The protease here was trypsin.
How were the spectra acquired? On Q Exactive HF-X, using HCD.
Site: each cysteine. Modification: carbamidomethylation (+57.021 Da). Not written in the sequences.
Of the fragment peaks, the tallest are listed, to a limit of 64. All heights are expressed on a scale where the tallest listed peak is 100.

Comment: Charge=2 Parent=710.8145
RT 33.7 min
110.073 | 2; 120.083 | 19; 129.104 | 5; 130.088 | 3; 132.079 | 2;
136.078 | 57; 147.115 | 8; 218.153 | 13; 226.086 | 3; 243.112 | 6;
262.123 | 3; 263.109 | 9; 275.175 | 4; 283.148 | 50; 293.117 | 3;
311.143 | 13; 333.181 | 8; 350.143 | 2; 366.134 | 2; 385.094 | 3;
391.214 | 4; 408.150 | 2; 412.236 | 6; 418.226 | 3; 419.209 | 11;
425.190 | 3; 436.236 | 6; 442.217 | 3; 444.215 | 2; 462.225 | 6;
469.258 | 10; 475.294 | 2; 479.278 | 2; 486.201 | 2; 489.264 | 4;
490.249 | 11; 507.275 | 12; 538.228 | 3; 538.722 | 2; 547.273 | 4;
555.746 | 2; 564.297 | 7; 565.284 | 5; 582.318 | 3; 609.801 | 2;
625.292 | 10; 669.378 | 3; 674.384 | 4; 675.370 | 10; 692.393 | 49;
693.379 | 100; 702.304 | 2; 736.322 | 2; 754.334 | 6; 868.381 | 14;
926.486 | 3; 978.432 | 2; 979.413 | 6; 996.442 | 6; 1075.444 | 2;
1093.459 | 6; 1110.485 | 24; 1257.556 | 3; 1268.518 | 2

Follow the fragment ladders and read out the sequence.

The neutral mass of the precursor (m/z 710.8145, 2+) is 1419.614 Da.

Beginning at water plus a proton (19.018), read the y ions from the C-terminus:
y1 147.115: +128.097 = K
y2 218.153: +71.038 = A
y3 333.181: +115.028 = D
y4 462.225: +129.044 = E
y5 625.292: +163.067 = Y
y6 754.334: +129.042 = E
y7 868.381: +114.047 = N
y8 996.442: +128.061 = Q
y9 1110.485: +114.043 = N
y10 1257.556: +147.071 = F
The gap from the last y ion to the whole peptide (MH+) is 163.07, which corresponds to Y

b series (read from the N-terminus; start 1.007, a proton):
b2 311.143: +310.136 = maybe F + Y; order not shown
b3 425.190: +114.047 = N

The sequence assigned to this spectrum is YFNQNEYEDAK, and its computed mass is 1419.594 Da.

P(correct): 99%
Fragment assignments: Imm-F = 120.08; y1-H2O = 129.10; y1-NH3 = 130.09; Imm-Y = 136.08; y1 = 147.12; y2 = 218.15; NQ internal = 243.11; FN internal = 262.12; a2 = 283.15; EY internal = 293.12; b2 = 311.14; y3 = 333.18; b3 = 425.19; y4-H2O = 444.22; y4 = 462.23; NQNE internal = 486.20; y9(2+) = 555.75; y5 = 625.29; precursor-NH3(2+) = 702.30; y6-H2O = 736.32; y6 = 754.33; y7 = 868.38; y8-H2O = 978.43; y8-NH3 = 979.41; y8 = 996.44; y9-NH3 = 1093.46; y9 = 1110.49; y10 = 1257.56